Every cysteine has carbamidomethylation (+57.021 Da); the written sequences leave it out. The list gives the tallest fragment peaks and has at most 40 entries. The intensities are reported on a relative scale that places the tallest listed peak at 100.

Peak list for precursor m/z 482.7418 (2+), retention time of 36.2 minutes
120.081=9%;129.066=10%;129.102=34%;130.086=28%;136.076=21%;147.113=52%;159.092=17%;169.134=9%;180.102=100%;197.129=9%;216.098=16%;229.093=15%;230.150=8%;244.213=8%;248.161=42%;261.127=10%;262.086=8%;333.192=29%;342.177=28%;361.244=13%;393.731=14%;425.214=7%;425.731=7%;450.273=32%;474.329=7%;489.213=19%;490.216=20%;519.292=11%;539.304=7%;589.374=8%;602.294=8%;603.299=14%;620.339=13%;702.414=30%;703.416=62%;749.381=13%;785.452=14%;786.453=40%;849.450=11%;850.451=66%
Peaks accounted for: 147.113 -> y1 +K; 333.192 -> y2 +W; 519.292 -> y4 +SV; 620.339 -> y5 +T; 749.381 -> y6 +E; 216.098 -> b2 +TN; 129.102 -> y1-18; 130.086 -> y1-17; 159.092 -> immonium W
Peptide: TNETSVWK
Estimated confidence: 99%
Modified residues: none
Chemical formula: C42H65N11O15
Calculated mass: 963.4662 Da
Mass error: +3.0 ppm
Cleavages seen: 5 of 7
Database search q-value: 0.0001
Protein: Wntless-like transmembrane domain-containing protein (EHI_142960, C4M6D2)
Measured neutral mass: 963.469 Da
Order not fixed by the main ion series: T1-N2, S5-V6
Looks chimeric with: IM[Oxidation]NNLITK, 2+, precursor 481.77. Ions: 248.161 -> y2; 261.127 -> b2; 361.244 -> y3; 474.329 -> y4; 489.213 -> b4; 602.294 -> b5; 702.414 -> y6; 849.450 -> y7

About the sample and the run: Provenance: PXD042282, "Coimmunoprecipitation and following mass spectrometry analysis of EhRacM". The sample is from Entamoeba histolytica HM-1:IMSS. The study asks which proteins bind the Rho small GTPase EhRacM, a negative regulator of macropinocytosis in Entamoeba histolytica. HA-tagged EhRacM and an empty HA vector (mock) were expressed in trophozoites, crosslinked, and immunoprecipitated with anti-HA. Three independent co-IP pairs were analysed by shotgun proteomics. Sample conditions: strain: HM-1:IMSS; material: trophozoites; genotype: HA-EhRacM overexpression; treatment: DSP crosslinking; medium: BIS medium; extract: anti-HA co-immunoprecipitation eluate. The digest was prepared with trypsin. Acquisition instrument: Orbitrap Fusion Lumos.